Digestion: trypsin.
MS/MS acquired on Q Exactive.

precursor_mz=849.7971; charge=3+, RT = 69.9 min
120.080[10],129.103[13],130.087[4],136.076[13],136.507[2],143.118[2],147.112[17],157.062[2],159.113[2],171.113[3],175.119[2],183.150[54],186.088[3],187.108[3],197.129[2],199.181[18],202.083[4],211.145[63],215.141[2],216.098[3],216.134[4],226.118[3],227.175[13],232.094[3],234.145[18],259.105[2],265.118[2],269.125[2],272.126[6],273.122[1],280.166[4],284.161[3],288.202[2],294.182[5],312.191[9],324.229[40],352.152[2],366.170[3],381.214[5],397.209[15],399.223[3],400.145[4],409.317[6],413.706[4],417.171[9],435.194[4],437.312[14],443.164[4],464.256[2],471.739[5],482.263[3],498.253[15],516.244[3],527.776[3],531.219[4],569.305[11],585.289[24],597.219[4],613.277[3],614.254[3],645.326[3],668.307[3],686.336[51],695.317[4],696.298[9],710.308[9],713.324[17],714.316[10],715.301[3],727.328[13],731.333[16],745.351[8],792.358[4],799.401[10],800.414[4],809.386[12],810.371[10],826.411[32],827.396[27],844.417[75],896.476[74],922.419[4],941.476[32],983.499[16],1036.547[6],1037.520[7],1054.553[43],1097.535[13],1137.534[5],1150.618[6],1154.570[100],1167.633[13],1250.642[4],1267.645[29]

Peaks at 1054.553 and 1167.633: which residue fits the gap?
The observed gap, 113.080, agrees with the residue mass of leucine or isoleucine (L/I), 113.084.

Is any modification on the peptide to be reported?
Negative.

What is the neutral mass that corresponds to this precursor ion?
That works out to 2546.369 Da: (m/z − 1.00728) × 3.

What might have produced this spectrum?
- VSGSNANTIPIIILGNSPITSTYSK	99%

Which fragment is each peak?
129.10 y1-H2O, 130.09 y1-NH3, 136.08 imm. Y, 143.12 internal LG-CO, 147.11 y1, 159.11 a2, 171.11 internal LG, 183.15 internal IP-CO, 186.09 internal NA, 187.11 b2, 197.13 internal TI-H2O, 199.18 internal II-CO, 202.08 internal SN, 211.15 internal IP, 215.14 internal TI, 216.10 internal NT, 216.13 a3, 226.12 b3-H2O, 227.18 internal II, 232.09 internal SGS, 234.15 y2, 259.11 internal GSN, 265.12 internal TY, 294.18 internal TIP-H2O, 312.19 internal TIP, 324.23 internal IPI, 352.15 internal STY, 397.21 y3, 399.22 internal SPIT, 437.31 internal IPII, 498.25 y4, 516.24 b6, 585.29 y5, 686.34 y6, 713.32 b8-H2O, 714.32 b8-NH3, 731.33 b8, 826.41 b9-H2O, 827.40 b9-NH3, 844.42 b9, 896.48 y8, 941.48 b10, 983.50 y9, 1036.55 b11-H2O, 1037.52 b11-NH3, 1054.55 b11, 1097.54 y10, 1137.53 y11-NH3, 1150.62 b12-NH3, 1154.57 y11, 1167.63 b12, 1250.64 y12-NH3, 1267.65 y12